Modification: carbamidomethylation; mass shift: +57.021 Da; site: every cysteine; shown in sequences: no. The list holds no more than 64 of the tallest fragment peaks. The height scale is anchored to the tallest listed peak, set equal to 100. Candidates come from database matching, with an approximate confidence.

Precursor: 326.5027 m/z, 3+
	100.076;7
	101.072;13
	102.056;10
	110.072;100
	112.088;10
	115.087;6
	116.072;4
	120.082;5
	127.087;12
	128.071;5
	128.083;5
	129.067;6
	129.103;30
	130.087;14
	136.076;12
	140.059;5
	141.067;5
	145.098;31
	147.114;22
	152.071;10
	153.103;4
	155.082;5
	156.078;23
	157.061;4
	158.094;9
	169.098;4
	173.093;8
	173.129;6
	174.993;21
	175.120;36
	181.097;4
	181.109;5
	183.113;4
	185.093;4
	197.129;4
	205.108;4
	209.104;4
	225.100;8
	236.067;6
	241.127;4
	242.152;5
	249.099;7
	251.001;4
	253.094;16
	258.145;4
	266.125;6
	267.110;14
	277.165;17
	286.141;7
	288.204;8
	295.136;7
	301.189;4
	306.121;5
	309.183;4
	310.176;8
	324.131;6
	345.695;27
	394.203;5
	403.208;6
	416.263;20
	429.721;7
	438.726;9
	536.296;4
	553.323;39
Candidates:
1) TADHHQLR	0.99
PTMs: none; Molecular formula: C40H64N16O13; Mass error: +2.4 ppm; Intensity explained: 55%; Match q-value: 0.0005; Neutral mass: 976.486 Da; Stretches of unproven order: none
Assigned peaks:
imm(Q) 101.07
imm(H) 110.07
imm(R-NH3) 112.09
a2 145.10
b2-H2O 155.08
y1-NH3 158.09
b2 173.09
y1 175.12
DH-CO internal 225.10
QL internal 242.15
DH internal 253.09
HQ internal 266.13
y4(2+) 277.17
y2 288.20
ADH internal 324.13
y5(2+) 345.70
y6-H2O(2+) 394.20
y6(2+) 403.21
y3 416.26
y7-H2O(2+) 429.72
y7(2+) 438.73
y4-NH3 536.30
y4 553.32

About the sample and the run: Sample: Homo sapiens. SH-SY5Y cells expressing TurboID-TDP43-Flag, its C244A mutant, or a control vector were incubated with 50 µM biotin for 16 h. Cells were lysed in RIPA or urea buffer, biotinylated proteins were pulled down with streptavidin beads, and samples were analysed on a Q Exactive. The enzyme used for digestion was trypsin. Acquired on Q Exactive with HCD.